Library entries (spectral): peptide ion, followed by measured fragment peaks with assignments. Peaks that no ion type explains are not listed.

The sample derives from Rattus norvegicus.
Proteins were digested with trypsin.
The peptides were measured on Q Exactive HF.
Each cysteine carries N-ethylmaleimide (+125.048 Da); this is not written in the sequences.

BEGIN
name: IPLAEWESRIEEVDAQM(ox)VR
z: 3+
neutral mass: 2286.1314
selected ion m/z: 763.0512
peak_mz;Abund;Annotation
175.118;19.5;y1
183.149;99.8;a2
185.128;5.2;int. LA
211.143;76.8;b2
282.181;29.3;int. PLA
324.227;7.9;b3
395.265;7.2;b4
411.222;16.2;int. PLAE
556.319;19.7;y5-CH4SO
620.316;25.5;y5
692.863;14.3;y12-CH4SO(2+)
724.861;21.9;y12(2+)
725.357;36.5;y18(3+)
735.345;11.9;y6
757.388;9.9;y13-CH4SO(2+)
768.393;5.8;b13-NH3(2+)
789.383;17.6;y13(2+)
834.416;7.7;y7
850.424;28.3;y14-CH4SO(2+)
873.421;5.1;y14-H2O(2+)
882.419;40.6;y14(2+)
899.451;6.9;y8-CH4SO
914.942;31.7;y15-CH4SO(2+)
937.939;5.1;y15-H2O(2+)
946.943;37.5;y15(2+)
950.462;84.5;y16-CH4SO(2+)
963.456;6.6;y8
964.464;7.5;y8 M+1
973.464;5.9;y16-H2O(2+)
982.460;100.0;y16(2+)
1007.002;53.9;y17-CH4SO(2+)
1039.002;58.6;y17(2+)
1055.530;34.6;y18-CH4SO(2+)
1087.537;31.0;y18(2+)
END
Est. probability: 0.99

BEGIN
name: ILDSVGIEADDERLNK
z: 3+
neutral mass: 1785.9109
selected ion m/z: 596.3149
peak_mz;Abund;Annotation
129.102;59.5;y1-H2O
130.086;12.3;y1-NH3
147.112;21.3;y1
199.180;100.0;a2
227.175;26.9;b2
244.130;9.7;y2-NH3
298.139;9.1;int. LDS-H2O
316.148;10.4;int. LDS
342.198;9.2;b3
359.154;29.0;int. DSVG
545.263;13.9;y9(2+)
630.317;33.6;y11(2+)
659.382;25.1;y5
723.362;15.0;y13(2+)
772.370;9.0;y14-NH3(2+)
774.399;17.0;y6
780.871;12.8;y14(2+)
889.424;18.9;y7
960.473;40.7;y8
1071.502;14.8;y9-H2O
1072.494;16.6;y9-NH3
1089.516;57.2;y9
1259.620;39.5;y11
END
Est. probability: 0.90